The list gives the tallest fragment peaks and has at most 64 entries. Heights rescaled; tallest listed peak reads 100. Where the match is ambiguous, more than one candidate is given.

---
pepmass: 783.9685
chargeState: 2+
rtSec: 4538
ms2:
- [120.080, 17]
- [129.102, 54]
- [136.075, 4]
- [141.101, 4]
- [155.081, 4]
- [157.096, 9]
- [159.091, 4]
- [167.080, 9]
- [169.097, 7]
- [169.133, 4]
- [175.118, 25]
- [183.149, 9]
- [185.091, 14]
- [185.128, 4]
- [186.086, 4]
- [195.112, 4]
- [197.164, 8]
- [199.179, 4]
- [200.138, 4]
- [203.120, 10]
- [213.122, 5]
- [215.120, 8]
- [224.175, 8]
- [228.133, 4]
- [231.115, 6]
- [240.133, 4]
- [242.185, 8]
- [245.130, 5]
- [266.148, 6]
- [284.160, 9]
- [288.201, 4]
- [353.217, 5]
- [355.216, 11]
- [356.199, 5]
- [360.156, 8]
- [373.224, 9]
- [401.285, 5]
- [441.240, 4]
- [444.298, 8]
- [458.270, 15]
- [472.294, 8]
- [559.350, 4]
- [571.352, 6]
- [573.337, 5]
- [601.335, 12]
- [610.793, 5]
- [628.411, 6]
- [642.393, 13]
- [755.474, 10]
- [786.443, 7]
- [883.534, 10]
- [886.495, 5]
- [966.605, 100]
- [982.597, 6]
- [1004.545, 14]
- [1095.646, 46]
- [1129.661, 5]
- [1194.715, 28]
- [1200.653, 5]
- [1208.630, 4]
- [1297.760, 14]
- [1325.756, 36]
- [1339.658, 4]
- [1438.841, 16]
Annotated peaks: 175.118: y1+ +R | 288.201: y2+ +I | 401.285: y3+ +L | 628.411: y5+ +NI | 966.605: y8+ +PLQ | 1095.646: y9+ +E | 1194.715: y10+ +V | 1325.756: y11+ +M | 1438.841: y12+ +L | 242.185: b2+ +KL | 373.224: b3+ +M | 472.294: b4+ +V | 601.335: b5+ +E | 224.175: b2-H2O+ | 355.216: b3-H2O+ | 356.199: b3-NH3+ | 444.298: a4+ | 573.337: a5+ | 200.138: internal-NI-CO | 203.120: internal-MV-CO | 228.133: internal-NI | 231.115: internal-MV | 245.130: internal-LM | 360.156: internal-MVE
Plausible peptides:
- KLMVEPLQNILIR - near certain
Modifications: none | Cleavages seen: 9 of 12 | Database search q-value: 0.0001 | Protein match: Cullin-2 (Cul2, Q9D4H8) | Organism: Mus musculus

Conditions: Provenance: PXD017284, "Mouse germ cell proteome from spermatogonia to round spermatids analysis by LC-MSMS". The sample comes from Mus musculus. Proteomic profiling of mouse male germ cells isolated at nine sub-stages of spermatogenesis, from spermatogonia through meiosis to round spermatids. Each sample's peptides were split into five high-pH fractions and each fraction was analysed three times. Conditions of this sample: material: male germ cells; fraction: fraction 5. The digesting enzyme was trypsin. The instrument was Q Exactive HF, and the fragmentation method was HCD.